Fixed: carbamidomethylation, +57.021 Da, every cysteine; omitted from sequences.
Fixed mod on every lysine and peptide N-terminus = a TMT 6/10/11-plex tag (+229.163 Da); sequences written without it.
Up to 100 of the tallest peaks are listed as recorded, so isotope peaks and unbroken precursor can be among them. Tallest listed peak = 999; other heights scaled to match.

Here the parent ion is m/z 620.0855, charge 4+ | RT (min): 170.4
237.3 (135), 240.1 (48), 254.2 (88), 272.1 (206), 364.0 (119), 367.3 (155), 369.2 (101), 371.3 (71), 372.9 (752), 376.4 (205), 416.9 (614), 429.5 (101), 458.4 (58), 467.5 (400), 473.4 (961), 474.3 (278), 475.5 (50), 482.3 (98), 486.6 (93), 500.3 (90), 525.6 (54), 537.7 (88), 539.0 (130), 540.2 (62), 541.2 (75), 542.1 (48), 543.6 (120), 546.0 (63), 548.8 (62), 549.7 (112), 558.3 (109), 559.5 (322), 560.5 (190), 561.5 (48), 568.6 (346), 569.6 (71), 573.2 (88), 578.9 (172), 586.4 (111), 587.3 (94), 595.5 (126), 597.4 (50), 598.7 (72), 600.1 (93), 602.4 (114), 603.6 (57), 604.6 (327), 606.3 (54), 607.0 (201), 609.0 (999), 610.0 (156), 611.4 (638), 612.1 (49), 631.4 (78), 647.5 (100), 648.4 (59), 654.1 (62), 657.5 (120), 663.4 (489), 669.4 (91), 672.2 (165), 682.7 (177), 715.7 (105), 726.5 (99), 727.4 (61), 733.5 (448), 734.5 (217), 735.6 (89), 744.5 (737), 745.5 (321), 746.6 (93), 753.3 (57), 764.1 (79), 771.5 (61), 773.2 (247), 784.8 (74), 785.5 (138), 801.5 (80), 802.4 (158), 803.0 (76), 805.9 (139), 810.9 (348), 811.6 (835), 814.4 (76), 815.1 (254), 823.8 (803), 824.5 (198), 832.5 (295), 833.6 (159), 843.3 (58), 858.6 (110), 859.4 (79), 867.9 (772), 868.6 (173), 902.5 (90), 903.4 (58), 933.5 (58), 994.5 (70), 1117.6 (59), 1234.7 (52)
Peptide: ELNFVTDSVEQELPSSPK, 99%
PTMs: only the fixed ones
Elemental formula: C104[13C]8H179N23[15N]2O37
Theoretical neutral mass: 2476.3103 Da
Bond coverage: 14 of 17
Order not shown by the fragments: E1-N3, Q11-E12
Peak assignments: b9-H2O++ 609.0, y2+ 473.4, y13++ 823.8, b13++ 867.9, y5++ 372.9, y5+ 744.5, b5++ 416.9, b4+ 733.5, b6++ 467.5, b12++ 810.9, y5+ M+1 745.5, b5+ 832.5, y2+ M+1 474.3, y12++ 773.2, b4+ M+1 734.5, y1+ 376.4, y3+ 560.5, b10++ 682.7, y10++ 672.2, b5+ M+1 833.6, b3+ 586.4, b13-H2O++ 858.6, y11++ 715.7, y6++ 429.5, y4+ 647.5, y5-H2O+ 726.5, b8-H2O+ 1117.6, b6+ 933.5, b9+ 1234.7, y3+ M+1 561.5

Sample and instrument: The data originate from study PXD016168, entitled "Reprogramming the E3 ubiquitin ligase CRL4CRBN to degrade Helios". Organism(s): Homo sapiens. Recorded for this sample: run type: fraction series; strain: Jurkat; material: cells; health: T-cell acute lymphoblastic leukemia cell line; time: 4 hours; tmt channels: vehicle (DMSO) x3, ALV1 1 µM, ALV2 1 µM; fraction: 11. Digestion enzyme: trypsin. Spectra were recorded on Orbitrap Fusion Lumos using CID fragmentation. The fragment scans are low resolution (about ±0.5 m/z).